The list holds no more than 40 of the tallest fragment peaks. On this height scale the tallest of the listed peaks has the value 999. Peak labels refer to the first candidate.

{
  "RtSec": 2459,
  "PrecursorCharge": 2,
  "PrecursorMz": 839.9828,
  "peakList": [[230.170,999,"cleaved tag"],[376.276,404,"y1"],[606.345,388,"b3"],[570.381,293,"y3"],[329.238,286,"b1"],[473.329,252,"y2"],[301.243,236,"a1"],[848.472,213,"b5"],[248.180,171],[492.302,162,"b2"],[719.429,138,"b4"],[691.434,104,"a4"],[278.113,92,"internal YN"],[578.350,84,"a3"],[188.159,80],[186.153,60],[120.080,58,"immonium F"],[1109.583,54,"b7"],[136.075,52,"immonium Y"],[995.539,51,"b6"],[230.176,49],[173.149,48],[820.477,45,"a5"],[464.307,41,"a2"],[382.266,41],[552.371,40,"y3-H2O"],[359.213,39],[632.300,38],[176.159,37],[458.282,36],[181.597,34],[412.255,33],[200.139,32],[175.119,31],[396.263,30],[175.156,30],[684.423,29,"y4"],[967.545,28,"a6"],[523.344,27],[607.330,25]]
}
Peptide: [+229.1629]-VYNIEFNPPK[+229.1629] - 0.99
Modified residues: a TMT 6/10/11-plex tag on the N-terminus and a TMT 6/10/11-plex tag on K10
Elemental formula: C74[13C]8H125N15[15N]2O20
Bond coverage: 9 of 9
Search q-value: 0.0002
Source protein: GTP:AMP phosphotransferase AK3, mitochondrial (Ak3, P29411)
Position in protein: 137-146
Species: Rattus norvegicus
Observed mass: 1677.951 Da

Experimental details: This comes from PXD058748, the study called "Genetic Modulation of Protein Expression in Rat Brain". The sample was prepared from Rattus norvegicus. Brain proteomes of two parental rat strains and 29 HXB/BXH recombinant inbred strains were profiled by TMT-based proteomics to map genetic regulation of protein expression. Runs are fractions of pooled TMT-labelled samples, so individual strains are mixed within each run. Sample conditions: material: whole brain. The proteins were cleaved with trypsin. The measurements used Orbitrap Fusion as the mass spectrometer and HCD for fragmentation.